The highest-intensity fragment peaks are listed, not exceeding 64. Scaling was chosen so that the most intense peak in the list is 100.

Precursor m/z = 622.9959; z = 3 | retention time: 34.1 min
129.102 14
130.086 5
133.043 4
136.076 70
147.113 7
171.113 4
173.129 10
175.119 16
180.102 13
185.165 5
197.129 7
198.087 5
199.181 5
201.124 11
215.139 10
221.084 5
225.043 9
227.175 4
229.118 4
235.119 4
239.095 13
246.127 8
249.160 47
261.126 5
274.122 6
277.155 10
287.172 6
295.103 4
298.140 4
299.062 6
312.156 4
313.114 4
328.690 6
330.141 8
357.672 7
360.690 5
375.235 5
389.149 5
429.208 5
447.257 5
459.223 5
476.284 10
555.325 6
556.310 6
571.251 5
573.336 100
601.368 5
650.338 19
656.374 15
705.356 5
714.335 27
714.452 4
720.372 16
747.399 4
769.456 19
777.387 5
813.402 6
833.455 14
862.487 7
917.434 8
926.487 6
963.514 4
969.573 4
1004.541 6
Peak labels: y1 +R (175.119) | y3 +SL (375.235) | y4 +T (476.284) | y5 +P (573.336) | y5 2+ (287.172) | y6 +M[+15.9949] (720.372) | y6 2+ (360.690) | y7 +L (833.455) | b2 +YL (277.155) | b6 (705.356) | y5-H2O (555.325) | y5-NH3 (556.310) | y6-CH4SO (656.374) | y6-CH4SO 2+ (328.690) | y7-CH4SO (769.456) | y9-CH4SO (969.573) | b8-H2O (917.434) | a2 (249.160) | TV-CO internal (173.129) | TV internal (201.124) | VE internal (229.118) | LM[+15.9949] internal (261.126) | NSQ internal (330.141) | NSQV internal (429.208) | immonium Y (136.076)
Best candidate: YLNSQVETVLM[+15.9949]PTSLR (99%)
Chemical formula: C81H135N21O27S | Calculated monoisotopic mass: 1865.9557 Da | Explained intensity: 60%

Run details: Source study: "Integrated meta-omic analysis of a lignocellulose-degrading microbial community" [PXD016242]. A cellulose-degrading, methane-producing microbial consortium (SEM1b) enriched from a biogas reactor was grown on spruce cellulose and sampled over its life cycle at eight time points in triplicate flasks. Metaproteomics, with metatranscriptomics and metabolomics, was used to estimate absolute protein and RNA levels and protein-to-RNA ratios per population over time. Sample conditions: organism: SEM1b microbial consortium (Ruminiclostridium thermocellum, Coprothermobacter proteolyticus, Methanothermobacter thermautotrophicus and others); material: cells from culture; medium: spruce cellulose medium; time: 13 h. Proteins were digested with trypsin. The instrument in this experiment was Q Exactive; ions were fragmented by HCD.